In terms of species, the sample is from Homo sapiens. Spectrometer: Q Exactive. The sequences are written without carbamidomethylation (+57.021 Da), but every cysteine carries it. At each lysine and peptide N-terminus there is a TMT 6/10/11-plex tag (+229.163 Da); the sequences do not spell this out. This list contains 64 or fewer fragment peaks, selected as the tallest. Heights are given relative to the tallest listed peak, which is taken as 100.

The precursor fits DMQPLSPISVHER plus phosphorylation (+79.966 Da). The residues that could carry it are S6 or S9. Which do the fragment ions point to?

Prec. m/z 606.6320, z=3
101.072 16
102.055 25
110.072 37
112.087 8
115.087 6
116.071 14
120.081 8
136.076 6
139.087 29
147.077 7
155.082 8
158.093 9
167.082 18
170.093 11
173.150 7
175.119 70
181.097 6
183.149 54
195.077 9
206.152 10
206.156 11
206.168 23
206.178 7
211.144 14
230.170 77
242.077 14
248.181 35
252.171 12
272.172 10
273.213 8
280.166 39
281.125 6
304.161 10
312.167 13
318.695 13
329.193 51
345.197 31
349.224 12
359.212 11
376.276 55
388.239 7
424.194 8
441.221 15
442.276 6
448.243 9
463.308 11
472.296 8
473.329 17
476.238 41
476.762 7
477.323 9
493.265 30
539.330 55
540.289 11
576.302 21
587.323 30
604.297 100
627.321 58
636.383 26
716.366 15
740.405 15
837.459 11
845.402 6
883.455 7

The site that agrees with y(5) at 627.321, y(6) at 740.405 and y(7) at 837.459 is S6 and not S9. It is on S6, making the peptide DMQPLS(+79.97)PISVHER.

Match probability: 99%
Peak labels:
y(1): 175.12
y(2): 304.16
y(3): 441.22
y(4): 540.29
y(5): 627.32
y(6): 740.41
y(7): 837.46
b(1): 345.20
b(2): 476.24
b(3): 604.30
y(1)-NH3: 158.09
y(3)-NH3: 424.19
b(6)-H3PO4: 883.46
a(2): 448.24
a(3): 576.30
Q immonium: 101.07
E immonium: 102.06
H immonium: 110.07
R-NH3 immonium: 112.09
intact tag: 230.17